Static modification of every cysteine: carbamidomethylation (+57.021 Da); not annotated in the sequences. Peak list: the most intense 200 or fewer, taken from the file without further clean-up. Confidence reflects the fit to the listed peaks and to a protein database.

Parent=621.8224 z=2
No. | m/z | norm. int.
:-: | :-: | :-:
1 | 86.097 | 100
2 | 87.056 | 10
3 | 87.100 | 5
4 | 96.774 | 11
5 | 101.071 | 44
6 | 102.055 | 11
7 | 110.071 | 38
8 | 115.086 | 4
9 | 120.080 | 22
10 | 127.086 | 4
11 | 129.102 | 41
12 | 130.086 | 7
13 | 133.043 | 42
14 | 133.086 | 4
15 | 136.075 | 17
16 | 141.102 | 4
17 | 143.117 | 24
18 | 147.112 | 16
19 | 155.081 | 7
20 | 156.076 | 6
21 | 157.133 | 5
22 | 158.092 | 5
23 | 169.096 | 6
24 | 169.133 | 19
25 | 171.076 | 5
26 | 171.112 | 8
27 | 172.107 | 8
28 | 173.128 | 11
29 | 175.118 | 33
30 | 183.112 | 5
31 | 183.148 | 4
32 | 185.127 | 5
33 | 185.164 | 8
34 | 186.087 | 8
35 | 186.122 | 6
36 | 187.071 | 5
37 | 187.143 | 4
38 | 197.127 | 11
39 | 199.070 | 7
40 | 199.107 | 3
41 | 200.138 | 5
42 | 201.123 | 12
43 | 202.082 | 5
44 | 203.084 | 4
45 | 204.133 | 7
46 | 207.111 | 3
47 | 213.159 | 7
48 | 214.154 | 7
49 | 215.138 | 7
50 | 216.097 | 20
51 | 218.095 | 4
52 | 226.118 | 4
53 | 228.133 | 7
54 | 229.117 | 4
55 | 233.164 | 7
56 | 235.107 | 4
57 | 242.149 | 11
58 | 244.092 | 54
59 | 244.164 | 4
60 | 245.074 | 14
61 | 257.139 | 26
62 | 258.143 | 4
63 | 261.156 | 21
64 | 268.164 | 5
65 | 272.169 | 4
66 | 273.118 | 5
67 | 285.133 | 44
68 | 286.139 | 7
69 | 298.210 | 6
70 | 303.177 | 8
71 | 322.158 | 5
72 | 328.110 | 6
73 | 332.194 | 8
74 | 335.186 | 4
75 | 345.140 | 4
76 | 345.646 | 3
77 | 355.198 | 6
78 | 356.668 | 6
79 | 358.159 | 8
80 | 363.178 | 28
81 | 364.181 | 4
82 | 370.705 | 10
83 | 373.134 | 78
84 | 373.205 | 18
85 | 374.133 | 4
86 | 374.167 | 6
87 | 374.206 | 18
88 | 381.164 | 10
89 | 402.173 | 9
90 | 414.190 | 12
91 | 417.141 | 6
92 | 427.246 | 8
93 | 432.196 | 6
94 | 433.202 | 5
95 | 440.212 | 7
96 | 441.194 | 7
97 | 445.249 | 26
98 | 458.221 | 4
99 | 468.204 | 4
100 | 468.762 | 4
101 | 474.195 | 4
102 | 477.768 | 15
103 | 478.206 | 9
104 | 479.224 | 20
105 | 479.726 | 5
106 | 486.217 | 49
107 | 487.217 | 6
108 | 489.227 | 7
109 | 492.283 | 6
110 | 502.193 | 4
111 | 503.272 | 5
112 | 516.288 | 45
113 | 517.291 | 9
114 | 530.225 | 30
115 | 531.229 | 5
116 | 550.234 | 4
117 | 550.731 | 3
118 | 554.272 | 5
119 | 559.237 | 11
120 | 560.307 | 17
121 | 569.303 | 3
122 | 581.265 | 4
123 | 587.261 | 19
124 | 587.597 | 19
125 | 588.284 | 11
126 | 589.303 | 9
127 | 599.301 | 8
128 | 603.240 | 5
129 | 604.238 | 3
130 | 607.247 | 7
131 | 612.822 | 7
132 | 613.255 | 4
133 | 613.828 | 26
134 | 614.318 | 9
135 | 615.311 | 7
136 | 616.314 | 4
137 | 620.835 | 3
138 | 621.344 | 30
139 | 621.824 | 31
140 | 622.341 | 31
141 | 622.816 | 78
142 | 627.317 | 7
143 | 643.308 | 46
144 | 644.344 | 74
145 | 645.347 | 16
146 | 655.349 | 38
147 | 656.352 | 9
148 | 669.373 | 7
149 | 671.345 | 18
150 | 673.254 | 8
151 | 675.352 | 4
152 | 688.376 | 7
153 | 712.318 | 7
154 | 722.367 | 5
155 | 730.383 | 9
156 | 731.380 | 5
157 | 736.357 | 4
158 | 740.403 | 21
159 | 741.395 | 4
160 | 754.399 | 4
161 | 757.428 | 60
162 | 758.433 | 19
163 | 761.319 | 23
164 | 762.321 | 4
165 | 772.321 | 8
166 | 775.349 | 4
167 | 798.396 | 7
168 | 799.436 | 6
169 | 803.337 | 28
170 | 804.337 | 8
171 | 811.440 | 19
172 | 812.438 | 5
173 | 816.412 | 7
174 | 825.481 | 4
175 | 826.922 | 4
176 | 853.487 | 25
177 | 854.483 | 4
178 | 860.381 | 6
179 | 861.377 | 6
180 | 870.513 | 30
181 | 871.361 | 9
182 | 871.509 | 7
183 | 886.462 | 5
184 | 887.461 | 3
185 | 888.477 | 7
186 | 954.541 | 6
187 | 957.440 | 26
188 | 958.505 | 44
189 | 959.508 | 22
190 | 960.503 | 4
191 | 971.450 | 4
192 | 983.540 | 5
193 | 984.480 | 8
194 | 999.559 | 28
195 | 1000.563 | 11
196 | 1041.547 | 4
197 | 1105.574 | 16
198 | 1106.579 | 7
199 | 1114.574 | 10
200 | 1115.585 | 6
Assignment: HFFGVPGASAPR
Estimated probability: 99%
Competing matches: -
Modified residues: none | Monoisotopic mass: 1241.6305 Da | Matched intensity: 16% | Bond coverage: 7 of 11 | Neutral mass: 1241.630 Da | Order not shown by the fragments: P6-A10
Interpreted peaks: 110.071 [H immonium], 120.080 [F immonium], 158.092 [y1-NH3], 175.118 [y1], 257.139 [a2], 258.143 [a2+i], 272.169 [y2], 285.133 [b2], 286.139 [b2+i], 414.190 [b3-H2O], 489.227 [b4], 588.284 [b5], 621.824 [p²⁺], 655.349 [y7], 656.352 [y7+i], 811.440 [y9], 812.438 [y9+i], 958.505 [y10], 959.508 [y10+i], 960.503 [y10+2i], 1105.574 [y11], 1106.579 [y11+i]

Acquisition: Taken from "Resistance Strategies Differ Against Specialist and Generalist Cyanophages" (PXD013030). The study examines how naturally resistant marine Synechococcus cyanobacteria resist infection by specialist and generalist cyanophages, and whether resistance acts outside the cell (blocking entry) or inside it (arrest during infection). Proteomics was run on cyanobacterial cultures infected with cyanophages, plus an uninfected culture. The digestion used trypsin. Instrument: Q Exactive, HCD.